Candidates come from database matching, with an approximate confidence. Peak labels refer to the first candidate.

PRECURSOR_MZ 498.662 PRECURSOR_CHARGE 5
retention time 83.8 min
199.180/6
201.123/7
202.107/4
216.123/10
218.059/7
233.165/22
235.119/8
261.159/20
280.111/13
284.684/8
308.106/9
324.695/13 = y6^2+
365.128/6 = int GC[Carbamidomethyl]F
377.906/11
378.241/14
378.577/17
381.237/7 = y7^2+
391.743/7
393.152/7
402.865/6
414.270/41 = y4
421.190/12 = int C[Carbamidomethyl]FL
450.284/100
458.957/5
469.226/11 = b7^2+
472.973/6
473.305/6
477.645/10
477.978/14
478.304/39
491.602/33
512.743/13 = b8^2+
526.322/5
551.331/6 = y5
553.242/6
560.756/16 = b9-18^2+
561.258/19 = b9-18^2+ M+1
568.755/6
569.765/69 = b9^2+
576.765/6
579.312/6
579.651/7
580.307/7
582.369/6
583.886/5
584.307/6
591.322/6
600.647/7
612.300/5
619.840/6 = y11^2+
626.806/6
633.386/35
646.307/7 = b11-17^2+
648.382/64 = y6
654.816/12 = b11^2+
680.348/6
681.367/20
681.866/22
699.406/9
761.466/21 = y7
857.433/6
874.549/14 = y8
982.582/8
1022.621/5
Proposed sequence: KHIHNC[Carbamidomethyl]FSNLGC[Carbamidomethyl]FLLPHPGLK - high, 99%
Mods: carbamidomethylation on C6 and carbamidomethylation on C12
Formula: C113H173N33O27S2
Matched intensity: 37%
From protein: Atlastin-2 (ATL2, Q8NHH9)
Residues: 282-302
Neutral mass: 2488.274 Da
Order not fixed by the main ion series: K1-F7, C12-F13, P18-K21

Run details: Biological source: Homo sapiens. Conditions of this sample: strain: U87 glioma cell line; genotype: EGFRvIII mutant; treatment: erlotinib; extract: phosphotyrosine immunoprecipitation. The peptides result from digestion with trypsin. Fragmented using HCD.